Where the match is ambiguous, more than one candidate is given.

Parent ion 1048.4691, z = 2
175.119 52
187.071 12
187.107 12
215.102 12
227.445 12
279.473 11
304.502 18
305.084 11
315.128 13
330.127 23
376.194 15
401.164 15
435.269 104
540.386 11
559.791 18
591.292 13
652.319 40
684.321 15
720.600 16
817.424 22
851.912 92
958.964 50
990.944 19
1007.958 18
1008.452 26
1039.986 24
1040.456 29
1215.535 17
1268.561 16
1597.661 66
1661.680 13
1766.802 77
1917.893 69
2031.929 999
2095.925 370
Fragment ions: 175.119 is y1; 435.269 is y3; 591.292 is y10++; 684.321 is y12++; 1766.802 is y16; 990.944 is y18++; 215.102 is b2; 330.127 is b3; 401.164 is b4; 1215.535 is b12; 1661.680 is b16; 652.319 is y12-CH4SO++; 1597.661 is b16-CH4SO; 187.107 is a2; 2095.925 is precursor
Shortlist:
1) DVDAQAEGEGSRPSM[+15.9949]DLFR 0.99
Mods: oxidation on M15 | Intensity explained: 36% | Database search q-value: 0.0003 | From protein: G patch domain-containing protein 1 (GPATCH1, Q9BRR8) | Species: Homo sapiens | Stretches of unproven order: Q5-E7, G8-E9, G10-R12, P13-D16, L17-F18

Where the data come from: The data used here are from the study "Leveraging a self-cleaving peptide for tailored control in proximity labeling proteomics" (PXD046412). The sample is from Homo sapiens. The sample: material: cells; extract: streptavidin pull-down of biotinylated proteins. Enzyme used for proteolysis: trypsin. Data acquired on Q Exactive HF. Multiply charged fragments may be listed at their singly charged m/z, since the data were charge-deconvoluted.